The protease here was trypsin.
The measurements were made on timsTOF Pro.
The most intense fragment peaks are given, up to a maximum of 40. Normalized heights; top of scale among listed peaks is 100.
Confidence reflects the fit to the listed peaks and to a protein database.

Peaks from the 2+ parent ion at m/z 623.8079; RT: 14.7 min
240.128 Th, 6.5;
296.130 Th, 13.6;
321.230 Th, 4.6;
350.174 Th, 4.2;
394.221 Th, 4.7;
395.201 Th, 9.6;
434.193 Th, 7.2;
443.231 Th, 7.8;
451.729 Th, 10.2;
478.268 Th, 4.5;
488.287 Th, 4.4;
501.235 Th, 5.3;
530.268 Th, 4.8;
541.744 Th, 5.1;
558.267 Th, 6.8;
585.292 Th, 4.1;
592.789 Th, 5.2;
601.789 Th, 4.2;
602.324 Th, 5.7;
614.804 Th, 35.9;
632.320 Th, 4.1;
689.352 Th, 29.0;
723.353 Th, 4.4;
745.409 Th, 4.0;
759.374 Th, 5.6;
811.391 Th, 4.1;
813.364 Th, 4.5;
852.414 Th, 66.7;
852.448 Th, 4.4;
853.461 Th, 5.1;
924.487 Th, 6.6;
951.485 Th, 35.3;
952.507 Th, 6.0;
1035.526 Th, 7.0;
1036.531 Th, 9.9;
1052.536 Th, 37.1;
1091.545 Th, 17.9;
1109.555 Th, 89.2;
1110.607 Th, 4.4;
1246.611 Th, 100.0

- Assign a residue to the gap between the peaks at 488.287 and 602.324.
  The residue mass of asparagine (N) is 114.043, which matches the gap of 114.037.

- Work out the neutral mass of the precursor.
  The m/z less the proton mass (1.00728), all multiplied by 2, is 1245.601 Da.

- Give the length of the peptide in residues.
  Residue count: 11.

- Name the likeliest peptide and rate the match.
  {"HGTVYSNAELR": "99%"}

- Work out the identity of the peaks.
  b3 at 296.130 | b4 at 395.201 | y4 at 488.287 | a5 at 530.268 | b5 at 558.267 | y5-NH3 at 585.292 | y5 at 602.324 | precursor-H2O^2+ at 614.804 | y6 at 689.352 | b8-NH3 at 813.364 | y7 at 852.414 | y8 at 951.485 | y9-NH3 at 1035.526 | y9 at 1052.536 | y10-H2O at 1091.545 | y10 at 1109.555 | precursor at 1246.611

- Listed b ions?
  b3, b4 and b5.

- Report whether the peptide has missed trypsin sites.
  There are none.